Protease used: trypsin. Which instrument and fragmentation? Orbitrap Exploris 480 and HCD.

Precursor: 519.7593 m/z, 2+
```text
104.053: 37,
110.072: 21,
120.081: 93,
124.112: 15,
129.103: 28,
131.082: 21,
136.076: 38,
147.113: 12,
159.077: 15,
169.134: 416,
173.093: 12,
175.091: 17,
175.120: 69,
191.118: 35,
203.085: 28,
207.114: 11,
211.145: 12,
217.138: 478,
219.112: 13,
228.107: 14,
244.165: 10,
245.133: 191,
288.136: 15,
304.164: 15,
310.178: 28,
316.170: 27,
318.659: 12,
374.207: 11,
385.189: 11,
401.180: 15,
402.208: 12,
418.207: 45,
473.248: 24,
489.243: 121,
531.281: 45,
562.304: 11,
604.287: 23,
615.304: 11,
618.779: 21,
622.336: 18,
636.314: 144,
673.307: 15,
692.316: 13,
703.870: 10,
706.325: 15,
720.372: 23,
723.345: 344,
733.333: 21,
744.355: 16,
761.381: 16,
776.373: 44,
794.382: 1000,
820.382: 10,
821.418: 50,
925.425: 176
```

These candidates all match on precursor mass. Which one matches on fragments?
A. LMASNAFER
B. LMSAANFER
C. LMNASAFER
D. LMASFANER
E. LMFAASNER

Best fit: D

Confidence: 0.99
Fragment ions: 794.38 -> y7; 217.14 -> a2; 723.35 -> y6; 245.13 -> b2; 925.43 -> y8; 636.31 -> y5; 489.24 -> y4; 120.08 -> immonium F; 175.12 -> y1; 418.21 -> y3; 776.37 -> y7-H2O; 104.05 -> immonium M; 191.12 -> int(FA-CO); 203.09 -> int(MA); 316.17 -> b3; 131.08 -> int(AS-CO); 175.09 -> int(MA-CO); 401.18 -> y3-NH3; 304.16 -> y2; 706.33 -> y6-NH3; 159.08 -> int(AS); 219.11 -> int(FA); 318.66 -> y5^2; 385.19 -> b4-H2O